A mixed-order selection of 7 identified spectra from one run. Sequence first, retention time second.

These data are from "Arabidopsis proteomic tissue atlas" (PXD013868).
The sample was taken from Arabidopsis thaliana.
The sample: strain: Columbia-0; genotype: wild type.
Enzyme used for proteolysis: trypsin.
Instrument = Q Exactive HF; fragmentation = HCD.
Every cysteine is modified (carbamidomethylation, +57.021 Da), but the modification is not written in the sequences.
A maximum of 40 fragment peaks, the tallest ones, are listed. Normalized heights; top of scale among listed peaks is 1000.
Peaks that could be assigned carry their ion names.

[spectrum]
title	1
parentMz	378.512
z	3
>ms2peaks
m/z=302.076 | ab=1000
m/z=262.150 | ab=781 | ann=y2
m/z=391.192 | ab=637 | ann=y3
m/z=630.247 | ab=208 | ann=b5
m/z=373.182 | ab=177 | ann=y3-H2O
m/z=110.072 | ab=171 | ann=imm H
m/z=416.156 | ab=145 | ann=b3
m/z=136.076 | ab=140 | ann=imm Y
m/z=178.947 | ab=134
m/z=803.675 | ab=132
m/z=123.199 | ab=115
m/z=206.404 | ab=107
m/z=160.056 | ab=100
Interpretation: DYHVDLESR
How sure: 99%
Recorded at 46.8 min

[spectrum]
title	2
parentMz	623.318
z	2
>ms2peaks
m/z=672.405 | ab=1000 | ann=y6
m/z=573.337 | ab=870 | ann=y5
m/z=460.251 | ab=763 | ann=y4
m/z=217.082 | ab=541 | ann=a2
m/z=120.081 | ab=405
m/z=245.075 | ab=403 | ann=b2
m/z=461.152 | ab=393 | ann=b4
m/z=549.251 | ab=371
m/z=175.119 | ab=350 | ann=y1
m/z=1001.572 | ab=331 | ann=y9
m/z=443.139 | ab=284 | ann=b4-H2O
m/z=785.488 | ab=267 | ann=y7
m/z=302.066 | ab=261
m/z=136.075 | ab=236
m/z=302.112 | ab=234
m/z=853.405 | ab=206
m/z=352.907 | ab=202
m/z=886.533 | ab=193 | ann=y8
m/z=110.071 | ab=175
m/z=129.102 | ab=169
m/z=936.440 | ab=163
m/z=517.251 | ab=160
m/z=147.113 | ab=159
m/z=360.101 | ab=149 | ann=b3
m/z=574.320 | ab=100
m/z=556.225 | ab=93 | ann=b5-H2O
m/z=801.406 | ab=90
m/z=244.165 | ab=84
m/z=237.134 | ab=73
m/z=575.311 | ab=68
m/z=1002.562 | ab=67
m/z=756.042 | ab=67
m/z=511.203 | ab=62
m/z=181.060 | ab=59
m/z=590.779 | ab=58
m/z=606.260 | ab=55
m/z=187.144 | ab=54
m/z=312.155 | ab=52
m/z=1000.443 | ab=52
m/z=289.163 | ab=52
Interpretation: DEDTLVIGIDR
How sure: 99%
Recorded at 75.6 min

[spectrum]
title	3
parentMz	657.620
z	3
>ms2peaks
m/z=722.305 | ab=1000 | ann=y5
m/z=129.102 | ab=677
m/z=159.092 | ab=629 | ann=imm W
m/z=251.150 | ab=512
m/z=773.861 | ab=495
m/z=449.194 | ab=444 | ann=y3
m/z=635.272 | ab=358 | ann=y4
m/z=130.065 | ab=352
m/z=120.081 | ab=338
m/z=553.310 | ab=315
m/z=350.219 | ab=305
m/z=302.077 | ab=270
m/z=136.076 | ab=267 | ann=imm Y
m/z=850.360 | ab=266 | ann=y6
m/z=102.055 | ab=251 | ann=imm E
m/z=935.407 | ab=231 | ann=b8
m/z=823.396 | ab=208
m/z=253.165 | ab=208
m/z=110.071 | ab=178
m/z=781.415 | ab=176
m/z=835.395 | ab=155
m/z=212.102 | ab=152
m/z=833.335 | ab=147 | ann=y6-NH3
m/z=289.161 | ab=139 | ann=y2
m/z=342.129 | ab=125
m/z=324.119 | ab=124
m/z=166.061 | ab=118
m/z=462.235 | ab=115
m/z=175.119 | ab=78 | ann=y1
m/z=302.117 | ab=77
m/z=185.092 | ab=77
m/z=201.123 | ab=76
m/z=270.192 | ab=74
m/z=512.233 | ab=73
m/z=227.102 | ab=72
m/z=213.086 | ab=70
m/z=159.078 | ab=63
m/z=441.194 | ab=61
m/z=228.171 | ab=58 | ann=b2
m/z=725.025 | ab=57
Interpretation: VKEYNGEDWQSWCNR
How sure: 99%
Recorded at 62.2 min

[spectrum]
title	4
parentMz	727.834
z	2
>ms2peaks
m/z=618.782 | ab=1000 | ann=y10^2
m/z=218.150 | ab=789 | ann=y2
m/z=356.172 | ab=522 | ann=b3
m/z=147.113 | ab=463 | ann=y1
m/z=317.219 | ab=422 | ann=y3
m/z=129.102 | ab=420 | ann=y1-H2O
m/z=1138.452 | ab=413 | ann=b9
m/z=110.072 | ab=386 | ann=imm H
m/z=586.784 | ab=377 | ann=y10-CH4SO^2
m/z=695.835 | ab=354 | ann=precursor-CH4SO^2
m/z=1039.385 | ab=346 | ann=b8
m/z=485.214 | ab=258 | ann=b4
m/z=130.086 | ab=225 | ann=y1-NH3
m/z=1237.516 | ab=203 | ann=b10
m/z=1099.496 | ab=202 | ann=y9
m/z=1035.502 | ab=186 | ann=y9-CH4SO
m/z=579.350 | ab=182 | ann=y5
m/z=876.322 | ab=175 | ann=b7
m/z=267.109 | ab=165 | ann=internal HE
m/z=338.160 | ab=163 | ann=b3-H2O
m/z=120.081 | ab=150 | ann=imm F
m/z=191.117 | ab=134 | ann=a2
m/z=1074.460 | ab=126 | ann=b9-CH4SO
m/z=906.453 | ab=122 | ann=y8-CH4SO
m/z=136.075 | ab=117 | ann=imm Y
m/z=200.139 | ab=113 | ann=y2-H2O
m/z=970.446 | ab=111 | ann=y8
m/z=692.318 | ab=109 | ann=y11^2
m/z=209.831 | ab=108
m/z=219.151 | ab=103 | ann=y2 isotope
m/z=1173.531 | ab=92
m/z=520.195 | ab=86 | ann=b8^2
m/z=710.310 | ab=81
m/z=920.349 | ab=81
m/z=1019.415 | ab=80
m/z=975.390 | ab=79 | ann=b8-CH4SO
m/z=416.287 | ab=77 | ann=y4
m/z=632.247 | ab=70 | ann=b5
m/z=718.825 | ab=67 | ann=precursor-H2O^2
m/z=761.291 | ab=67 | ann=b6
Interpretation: AFHEM(+15.99)EDYVVAK
How sure: 99%
Recorded at 43.7 min

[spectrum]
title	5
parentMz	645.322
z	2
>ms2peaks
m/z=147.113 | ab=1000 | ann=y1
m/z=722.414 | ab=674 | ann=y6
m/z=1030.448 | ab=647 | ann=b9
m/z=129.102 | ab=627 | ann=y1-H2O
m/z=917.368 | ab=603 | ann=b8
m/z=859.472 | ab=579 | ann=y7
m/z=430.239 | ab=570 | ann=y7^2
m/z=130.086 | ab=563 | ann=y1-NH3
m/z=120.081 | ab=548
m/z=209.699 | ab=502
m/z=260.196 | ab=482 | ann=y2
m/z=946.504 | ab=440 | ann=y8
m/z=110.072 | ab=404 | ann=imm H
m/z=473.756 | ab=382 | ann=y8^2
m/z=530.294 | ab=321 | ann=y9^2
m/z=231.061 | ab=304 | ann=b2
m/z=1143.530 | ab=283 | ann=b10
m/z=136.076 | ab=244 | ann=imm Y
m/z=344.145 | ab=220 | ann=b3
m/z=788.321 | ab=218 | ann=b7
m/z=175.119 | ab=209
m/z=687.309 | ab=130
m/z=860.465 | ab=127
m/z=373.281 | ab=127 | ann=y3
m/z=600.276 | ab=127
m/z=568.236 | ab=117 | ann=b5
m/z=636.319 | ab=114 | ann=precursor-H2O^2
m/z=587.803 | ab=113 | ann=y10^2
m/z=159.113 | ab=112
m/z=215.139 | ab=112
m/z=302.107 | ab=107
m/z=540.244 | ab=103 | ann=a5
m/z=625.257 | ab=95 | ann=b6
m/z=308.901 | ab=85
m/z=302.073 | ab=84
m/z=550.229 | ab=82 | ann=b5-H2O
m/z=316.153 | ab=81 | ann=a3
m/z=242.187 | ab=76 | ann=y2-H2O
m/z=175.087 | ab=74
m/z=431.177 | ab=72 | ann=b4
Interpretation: DDLSHGYELLK
How sure: 99%
Recorded at 66.4 min

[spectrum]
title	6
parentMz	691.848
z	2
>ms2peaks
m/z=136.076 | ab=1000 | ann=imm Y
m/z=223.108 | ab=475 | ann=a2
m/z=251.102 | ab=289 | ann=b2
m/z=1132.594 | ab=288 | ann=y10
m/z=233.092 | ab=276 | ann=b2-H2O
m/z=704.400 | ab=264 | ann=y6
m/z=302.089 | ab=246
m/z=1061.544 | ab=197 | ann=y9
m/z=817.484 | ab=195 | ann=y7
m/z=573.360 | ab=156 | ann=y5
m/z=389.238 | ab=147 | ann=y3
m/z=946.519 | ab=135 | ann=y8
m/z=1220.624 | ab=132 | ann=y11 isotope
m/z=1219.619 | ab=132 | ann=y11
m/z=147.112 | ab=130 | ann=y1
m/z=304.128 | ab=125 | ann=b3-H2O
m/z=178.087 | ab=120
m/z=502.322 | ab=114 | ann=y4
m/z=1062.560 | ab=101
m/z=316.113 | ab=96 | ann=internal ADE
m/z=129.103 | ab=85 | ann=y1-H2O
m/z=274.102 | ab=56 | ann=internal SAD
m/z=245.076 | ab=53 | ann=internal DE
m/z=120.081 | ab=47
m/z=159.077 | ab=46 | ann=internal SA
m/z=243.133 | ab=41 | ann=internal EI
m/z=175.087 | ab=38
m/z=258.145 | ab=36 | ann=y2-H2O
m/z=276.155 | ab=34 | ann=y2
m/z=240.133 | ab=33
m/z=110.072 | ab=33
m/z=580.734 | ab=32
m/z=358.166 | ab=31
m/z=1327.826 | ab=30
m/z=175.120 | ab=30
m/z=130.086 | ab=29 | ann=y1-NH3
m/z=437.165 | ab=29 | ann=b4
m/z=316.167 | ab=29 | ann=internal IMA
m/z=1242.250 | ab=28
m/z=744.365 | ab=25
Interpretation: YSADEIMALLEK
How sure: 99%
Recorded at 106.4 min

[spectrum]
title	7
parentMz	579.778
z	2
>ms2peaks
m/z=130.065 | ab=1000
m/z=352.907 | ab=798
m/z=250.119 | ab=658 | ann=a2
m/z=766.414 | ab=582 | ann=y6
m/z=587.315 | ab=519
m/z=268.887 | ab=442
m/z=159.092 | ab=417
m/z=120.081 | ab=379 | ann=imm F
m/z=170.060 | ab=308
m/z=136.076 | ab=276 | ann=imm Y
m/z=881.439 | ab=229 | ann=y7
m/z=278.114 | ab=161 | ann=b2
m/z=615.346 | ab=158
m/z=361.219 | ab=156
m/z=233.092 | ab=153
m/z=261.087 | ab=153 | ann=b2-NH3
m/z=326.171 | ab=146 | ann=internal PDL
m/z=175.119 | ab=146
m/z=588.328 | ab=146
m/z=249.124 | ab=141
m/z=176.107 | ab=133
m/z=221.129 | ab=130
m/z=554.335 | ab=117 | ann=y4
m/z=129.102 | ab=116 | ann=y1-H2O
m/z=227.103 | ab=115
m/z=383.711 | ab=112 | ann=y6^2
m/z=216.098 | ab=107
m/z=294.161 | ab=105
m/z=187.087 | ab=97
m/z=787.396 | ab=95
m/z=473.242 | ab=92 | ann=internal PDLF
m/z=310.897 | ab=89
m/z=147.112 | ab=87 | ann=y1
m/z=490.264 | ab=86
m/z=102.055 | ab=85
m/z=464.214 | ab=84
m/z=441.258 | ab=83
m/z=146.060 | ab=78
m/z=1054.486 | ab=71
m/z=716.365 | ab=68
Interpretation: NYDPDLFFK
How sure: 99%
Recorded at 84.8 min